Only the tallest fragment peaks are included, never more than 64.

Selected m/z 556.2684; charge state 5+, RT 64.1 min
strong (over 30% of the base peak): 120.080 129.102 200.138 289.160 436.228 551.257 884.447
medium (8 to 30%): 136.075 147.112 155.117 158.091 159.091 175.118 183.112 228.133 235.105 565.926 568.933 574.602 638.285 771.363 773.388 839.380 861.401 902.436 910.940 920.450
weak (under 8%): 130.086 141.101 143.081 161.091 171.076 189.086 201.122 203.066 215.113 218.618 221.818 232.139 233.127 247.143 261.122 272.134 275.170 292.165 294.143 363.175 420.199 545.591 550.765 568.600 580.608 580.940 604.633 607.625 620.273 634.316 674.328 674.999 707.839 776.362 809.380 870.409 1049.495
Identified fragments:
* 175.118 = y1
* 232.139 = y2
* 289.160 = y3
* 436.228 = y4
* 218.618 = y4^2+
* 551.257 = y5
* 638.285 = y6
* 247.143 = b2
* 773.388 = b7
* 902.436 = b8
* 1049.495 = b9
* 707.839 = b12^2+
* 776.362 = b13^2+
* 870.409 = b15^2+
* 580.608 = b15^3+
* 158.091 = y1-NH3
* 215.113 = y2-NH3
* 272.134 = y3-NH3
* 620.273 = y6-H2O
* 861.401 = b15-H2O^2+
* 910.940 = b16-H2O^2+
* 161.091 = int. TS-CO
* 171.076 = int. TS-H2O
* 183.112 = int. LS-H2O
* 189.086 = int. TS
* 201.122 = int. LS
* 203.066 = int. SD
* 120.080 = imm(F)
* 580.940 = b15^3+ isotope
Assignment: FVRPSADEFHLDHTSVLSTSDFGGR (99%)
Mods: none; Elemental formula: C122H181N35O40; Theoretical neutral mass: 2776.3205 Da; Mass error: -5.4 ppm; Backbone bonds with an ion: 13 of 24; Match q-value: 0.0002; Source protein: Rho GTPase-activating protein 35 (Arhgap35, Q91YM2); Position in protein: 42-66; Organism: Mus musculus

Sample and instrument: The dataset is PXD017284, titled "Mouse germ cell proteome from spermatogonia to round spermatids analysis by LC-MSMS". Taxonomy: Mus musculus. Conditions of this sample: material: male germ cells; fraction: fraction 3. The protein sample was treated with trypsin for digestion. Instrument: Q Exactive HF, HCD.